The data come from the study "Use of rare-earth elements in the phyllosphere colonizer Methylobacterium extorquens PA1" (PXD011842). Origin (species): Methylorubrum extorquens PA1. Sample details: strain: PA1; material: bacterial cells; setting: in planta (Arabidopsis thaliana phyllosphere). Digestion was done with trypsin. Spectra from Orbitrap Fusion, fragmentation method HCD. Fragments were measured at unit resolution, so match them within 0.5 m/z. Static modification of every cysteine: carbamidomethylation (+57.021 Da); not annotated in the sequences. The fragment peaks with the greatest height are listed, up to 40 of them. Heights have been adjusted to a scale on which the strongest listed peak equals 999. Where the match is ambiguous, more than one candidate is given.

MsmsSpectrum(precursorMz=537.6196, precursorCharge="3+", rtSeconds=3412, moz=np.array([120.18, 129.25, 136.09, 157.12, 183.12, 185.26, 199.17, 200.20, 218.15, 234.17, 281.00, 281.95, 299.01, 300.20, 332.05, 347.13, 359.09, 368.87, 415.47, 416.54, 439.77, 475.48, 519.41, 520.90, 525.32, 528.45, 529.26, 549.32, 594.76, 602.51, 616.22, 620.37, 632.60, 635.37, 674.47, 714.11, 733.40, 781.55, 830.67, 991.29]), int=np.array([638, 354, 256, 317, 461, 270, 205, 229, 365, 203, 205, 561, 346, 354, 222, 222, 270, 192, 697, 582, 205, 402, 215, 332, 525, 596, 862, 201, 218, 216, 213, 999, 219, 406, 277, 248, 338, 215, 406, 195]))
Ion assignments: 218.15 (y2), 347.13 (y3), 549.32 (y5), 620.37 (y6), 733.40 (y7), 200.20 (b2), 781.55 (b7), 439.77 (b8++), 183.12 (b2-NH3), 120.18 (immonium F), 136.09 (immonium Y)
Match: AKYGLTFPLASDEAK - almost certain
Modifications: none
Chemical formula: C74H115N17O23
Calculated monoisotopic mass: 1609.8352 Da
Precursor error: +1.1 ppm